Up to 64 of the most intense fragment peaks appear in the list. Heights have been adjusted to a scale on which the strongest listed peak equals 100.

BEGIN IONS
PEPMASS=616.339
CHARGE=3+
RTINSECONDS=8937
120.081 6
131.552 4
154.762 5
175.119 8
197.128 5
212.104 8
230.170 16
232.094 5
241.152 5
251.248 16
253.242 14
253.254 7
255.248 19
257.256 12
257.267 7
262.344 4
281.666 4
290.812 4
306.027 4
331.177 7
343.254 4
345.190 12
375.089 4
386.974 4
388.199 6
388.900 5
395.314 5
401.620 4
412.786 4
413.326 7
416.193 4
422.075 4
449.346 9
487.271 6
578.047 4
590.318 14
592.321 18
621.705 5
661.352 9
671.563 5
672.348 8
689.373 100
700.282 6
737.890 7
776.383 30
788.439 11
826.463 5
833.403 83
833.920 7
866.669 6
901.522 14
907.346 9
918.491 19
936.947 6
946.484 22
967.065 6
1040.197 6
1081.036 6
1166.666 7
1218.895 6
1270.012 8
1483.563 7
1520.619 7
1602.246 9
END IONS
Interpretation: (+229.16)-LC(+57.02)SADGILVPGGFGVR (confidence 99%)
Mods: a TMT 6/10/11-plex tag on the N-terminus and carbamidomethylation on C2 | Chemical formula: C79[13C]4H136N21[15N]O23S | Theoretical neutral mass: 1845.9974 Da | Cleavages seen: 10 of 15 | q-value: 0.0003 | Source protein: CTP synthase (A0A3Q2FZT2) | Organism: Cyprinodon variegatus
Interpreted peaks: 175.119 (y1), 592.321 (y6), 689.373 (y7), 345.190 (y7++), 788.439 (y8), 901.522 (y9), 343.254 (b1), 590.318 (b3), 661.352 (b4), 776.383 (b5), 833.403 (b6), 946.484 (b7), 672.348 (y7-NH3), 918.491 (a7), 197.128 (VP internal), 212.104 (PGG internal), 416.193 (PGGFG internal), 120.081 (imm F), 230.170 (intact tag)

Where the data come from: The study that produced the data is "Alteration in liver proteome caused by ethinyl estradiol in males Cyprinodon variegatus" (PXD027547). In terms of species, the sample is from Cyprinodon variegatus. Conditions of this sample: run type: fraction series; material: liver; sex: male; TMT mix: 5 ethinyl estradiol 100 ng/L pools and 5 solvent control (DMSO) pools; time: 7 days exposure. Proteins were proteolysed with trypsin. The mass spectrometer used for acquisition was LTQ Orbitrap Elite.